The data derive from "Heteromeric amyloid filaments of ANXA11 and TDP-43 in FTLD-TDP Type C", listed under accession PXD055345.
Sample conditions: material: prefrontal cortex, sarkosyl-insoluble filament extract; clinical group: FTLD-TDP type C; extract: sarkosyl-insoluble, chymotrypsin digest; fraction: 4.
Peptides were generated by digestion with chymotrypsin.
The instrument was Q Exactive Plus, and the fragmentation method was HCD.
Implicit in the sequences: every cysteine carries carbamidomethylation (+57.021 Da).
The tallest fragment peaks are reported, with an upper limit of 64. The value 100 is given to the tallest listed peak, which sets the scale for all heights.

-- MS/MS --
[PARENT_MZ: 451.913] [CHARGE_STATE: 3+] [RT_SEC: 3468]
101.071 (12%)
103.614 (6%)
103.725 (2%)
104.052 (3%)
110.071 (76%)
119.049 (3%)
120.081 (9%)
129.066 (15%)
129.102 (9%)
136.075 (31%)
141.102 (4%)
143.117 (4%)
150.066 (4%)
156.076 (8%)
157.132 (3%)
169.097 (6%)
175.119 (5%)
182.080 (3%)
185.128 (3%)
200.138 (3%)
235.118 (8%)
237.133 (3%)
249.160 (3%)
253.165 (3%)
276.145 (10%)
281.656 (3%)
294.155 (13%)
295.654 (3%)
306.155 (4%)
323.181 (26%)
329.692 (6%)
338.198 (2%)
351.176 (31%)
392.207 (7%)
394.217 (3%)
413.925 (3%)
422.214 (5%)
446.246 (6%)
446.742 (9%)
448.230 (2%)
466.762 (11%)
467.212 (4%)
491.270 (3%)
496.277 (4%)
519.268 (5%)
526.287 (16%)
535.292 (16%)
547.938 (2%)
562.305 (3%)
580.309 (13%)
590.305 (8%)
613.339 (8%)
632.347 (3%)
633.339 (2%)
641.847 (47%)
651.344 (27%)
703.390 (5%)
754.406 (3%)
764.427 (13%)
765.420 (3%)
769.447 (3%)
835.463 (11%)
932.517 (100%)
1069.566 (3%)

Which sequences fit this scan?
1. AGGVHPAIALREY | 99%

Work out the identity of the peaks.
{"932.517": "y8", "110.071": "imm(H)", "641.847": "y12++", "351.176": "int GGVH", "136.075": "imm(Y)", "651.344": "y5", "535.292": "y9++", "526.287": "y9-H2O++", "129.066": "b2", "580.309": "y4", "294.155": "int GVH", "764.427": "y6", "101.071": "a2", "466.762": "y8++", "835.463": "y7", "613.339": "y11++", "590.305": "b7", "235.118": "int HP", "169.097": "int PA", "422.214": "b5", "703.390": "b8", "519.268": "b6", "306.155": "int HPA", "141.102": "int PA-CO", "237.133": "int VH", "157.132": "int AI-CO", "182.080": "y1", "281.656": "y4-H2O++", "562.305": "y4-H2O", "295.654": "b7++", "185.128": "int AI", "394.217": "a5", "491.270": "a6", "1069.566": "y9", "633.339": "y5-H2O"}

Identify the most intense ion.
The ion observed at m/z 932.517 is y8. It represents the last 8 residues (PAIALREY), charge 1+.

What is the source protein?
RNA-binding protein RO60 (RO60, P10155), residues 474 to 486.

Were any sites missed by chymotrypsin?
Yes: after L10 (1 in all).

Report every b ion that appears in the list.
b2, b5, b6, b7 and b8.